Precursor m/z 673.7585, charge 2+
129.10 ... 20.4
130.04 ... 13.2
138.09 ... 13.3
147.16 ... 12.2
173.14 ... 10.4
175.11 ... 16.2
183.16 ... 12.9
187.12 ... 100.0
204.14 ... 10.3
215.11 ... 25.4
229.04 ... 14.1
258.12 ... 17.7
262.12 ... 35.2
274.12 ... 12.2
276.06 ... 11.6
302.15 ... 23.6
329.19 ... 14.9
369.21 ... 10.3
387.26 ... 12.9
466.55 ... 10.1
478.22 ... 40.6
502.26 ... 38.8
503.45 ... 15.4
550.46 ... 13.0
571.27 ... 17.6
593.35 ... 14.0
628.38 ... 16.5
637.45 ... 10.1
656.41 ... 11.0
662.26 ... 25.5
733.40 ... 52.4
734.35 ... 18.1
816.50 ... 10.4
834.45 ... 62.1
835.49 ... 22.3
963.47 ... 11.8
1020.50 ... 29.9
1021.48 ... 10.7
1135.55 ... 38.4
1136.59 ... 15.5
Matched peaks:
175.11	y1
262.12	y2
478.22	y4
593.35	y5
229.04	b2
662.26	y6-H3PO4
733.40	y7-H3PO4
834.45	y8-H3PO4
963.47	y9-H3PO4
1020.50	y10-H3PO4
1135.55	y11-H3PO4
656.41	b7-H3PO4
258.12	a3
387.26	a4
734.35	y7-H3PO4 isotope
835.49	y8-H3PO4 isotope
1021.48	y10-H3PO4 isotope
1136.59	y11-H3PO4 isotope
Interpretation: LDGETAS(+79.97)DSESR, 95%
Mods: phosphorylation on S7
Formula: C48H80N15O28P
Calculated mass: 1345.5035 Da
Explained intensity: 51%
Source protein: Phosphatidate cytidylyltransferase 2 (Cds2, Q99L43)
Residues: 26-37
Taxon: Mus musculus
Observed mass: 1345.502 Da
Stretches of unproven order: L1-D2, G3-S7, S9-E10

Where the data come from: Sample species: Mus musculus. Note that the instrument was Orbitrap Fusion Lumos. Expect fragment mass errors of up to 0.5 m/z.